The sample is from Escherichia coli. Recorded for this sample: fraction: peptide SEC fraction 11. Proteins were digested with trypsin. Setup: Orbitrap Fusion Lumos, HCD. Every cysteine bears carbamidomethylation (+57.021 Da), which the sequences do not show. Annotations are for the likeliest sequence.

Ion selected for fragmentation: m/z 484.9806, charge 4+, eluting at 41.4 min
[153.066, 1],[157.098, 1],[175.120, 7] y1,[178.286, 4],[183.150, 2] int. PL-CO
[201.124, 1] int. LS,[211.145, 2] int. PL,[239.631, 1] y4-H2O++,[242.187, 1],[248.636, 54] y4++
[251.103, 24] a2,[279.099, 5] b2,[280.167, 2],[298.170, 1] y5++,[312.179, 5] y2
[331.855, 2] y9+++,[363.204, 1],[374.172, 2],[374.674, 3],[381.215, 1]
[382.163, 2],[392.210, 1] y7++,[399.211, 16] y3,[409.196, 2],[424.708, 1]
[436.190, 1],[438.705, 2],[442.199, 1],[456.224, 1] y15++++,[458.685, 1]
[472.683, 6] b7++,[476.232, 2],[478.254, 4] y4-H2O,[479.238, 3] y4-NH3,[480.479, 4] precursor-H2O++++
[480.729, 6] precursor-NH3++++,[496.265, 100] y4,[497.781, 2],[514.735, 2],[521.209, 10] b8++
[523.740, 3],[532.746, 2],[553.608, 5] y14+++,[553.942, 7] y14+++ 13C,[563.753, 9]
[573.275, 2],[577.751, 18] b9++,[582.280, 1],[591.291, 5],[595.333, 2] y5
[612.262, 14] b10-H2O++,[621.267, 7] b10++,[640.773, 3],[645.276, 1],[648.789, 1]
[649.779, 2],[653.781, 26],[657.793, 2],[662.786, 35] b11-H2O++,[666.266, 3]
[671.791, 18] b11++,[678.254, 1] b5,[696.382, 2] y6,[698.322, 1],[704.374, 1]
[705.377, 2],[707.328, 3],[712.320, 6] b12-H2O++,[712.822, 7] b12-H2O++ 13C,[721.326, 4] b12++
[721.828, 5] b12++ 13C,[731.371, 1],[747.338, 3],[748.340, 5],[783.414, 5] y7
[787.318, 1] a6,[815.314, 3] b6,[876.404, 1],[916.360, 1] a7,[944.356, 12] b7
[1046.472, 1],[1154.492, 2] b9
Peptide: DYFDHHEPLSTVPSHR
Certainty: high, 99%
Modifications: none
Intensity explained: 79%
Bond coverage: 13 of 15
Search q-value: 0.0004